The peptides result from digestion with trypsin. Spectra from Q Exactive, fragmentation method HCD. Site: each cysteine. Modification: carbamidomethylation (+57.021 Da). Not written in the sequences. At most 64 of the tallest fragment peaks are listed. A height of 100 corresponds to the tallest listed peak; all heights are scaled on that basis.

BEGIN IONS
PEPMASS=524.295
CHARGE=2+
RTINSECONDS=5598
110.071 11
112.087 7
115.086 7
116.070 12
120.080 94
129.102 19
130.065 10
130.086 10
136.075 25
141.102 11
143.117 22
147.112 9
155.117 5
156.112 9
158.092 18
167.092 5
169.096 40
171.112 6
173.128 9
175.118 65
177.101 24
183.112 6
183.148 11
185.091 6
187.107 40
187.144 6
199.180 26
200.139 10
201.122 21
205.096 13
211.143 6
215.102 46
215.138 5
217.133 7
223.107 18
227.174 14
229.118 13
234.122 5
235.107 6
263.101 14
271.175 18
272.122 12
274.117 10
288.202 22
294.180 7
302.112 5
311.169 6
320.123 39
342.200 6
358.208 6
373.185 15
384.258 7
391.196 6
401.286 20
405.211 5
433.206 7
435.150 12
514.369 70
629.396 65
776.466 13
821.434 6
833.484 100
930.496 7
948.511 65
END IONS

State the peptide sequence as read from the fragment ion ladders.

Given a precursor m/z of 524.295 and a charge of 2+, the neutral mass equals 1046.575 Da.

y series read C-terminus first; origin at water plus a proton (19.018):
y1 175.118: +156.100 = R
y2 288.202: +113.084 = L/I
y3 401.286: +113.084 = L/I
y4 514.369: +113.083 = L/I
y5 629.396: +115.027 = D
y6 776.466: +147.070 = F
y7 833.484: +57.018 = G
y8 948.511: +115.027 = D
Whole peptide (MH+) minus the last y ion: 99.07 = V

b series (read from the N-terminus; start 1.007, a proton):
b2 215.102: +214.095 = possibly D + V
b3 272.122: +57.020 = G

Result: VDGFDLLLR, 1046.576 Da (calculated). Caveat: nothing in these steps tells L from I.

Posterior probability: 0.99
Fragment matches: y7 (833.48), immonium F (120.08), y4 (514.37), y1 (175.12), y5 (629.40), y8 (948.51), b2 (215.10), a2 (187.11), int(DGF) (320.12), int(LL-28) (199.18), int(GF-28) (177.10), y2 (288.20), int(DL-28) (201.12), y3 (401.29), y2-17 (271.18), y1-17 (158.09), int(FD) (263.10), int(LL) (227.17), int(GF) (205.10), int(DL) (229.12), y6 (776.47), b3 (272.12), int(DGFD) (435.15), y3-17 (384.26), y8-18 (930.50), int(GFDL) (433.21), immonium R-17 (112.09), int(FD-28) (235.11), int(DLL) (342.20)